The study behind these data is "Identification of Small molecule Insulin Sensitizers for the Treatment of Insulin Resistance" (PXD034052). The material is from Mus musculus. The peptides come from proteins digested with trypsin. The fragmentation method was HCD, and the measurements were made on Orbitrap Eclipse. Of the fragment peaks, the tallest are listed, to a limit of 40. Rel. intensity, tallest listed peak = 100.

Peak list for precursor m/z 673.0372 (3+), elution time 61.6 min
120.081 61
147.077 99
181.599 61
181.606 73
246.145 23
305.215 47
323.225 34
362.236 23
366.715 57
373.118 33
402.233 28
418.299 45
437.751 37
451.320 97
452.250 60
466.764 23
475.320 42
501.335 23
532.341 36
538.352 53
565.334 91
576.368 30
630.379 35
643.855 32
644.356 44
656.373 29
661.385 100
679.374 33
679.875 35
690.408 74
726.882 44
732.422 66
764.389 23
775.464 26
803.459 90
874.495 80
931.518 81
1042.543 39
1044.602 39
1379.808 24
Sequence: [+304.2071]-LNEAAAGLNQAATELVQ, probability 99%
Precursor mass error: +4.2 ppm; Share of listed intensity explained: 39%; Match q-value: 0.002; Protein: Talin-1 (Tln1, P26039); Residues: 1242-1258; Organism: Mus musculus; Precursor neutral mass: 2016.090 Da
Marked peaks:
y1: 147.077
y2: 246.145
b1: 418.299
b2: 532.341
b3: 661.385
b4: 732.422
b5: 803.459
b6: 874.495
b7: 931.518
b8: 1044.602
b3-NH3: 644.356
a5: 775.464
intact tag: 305.215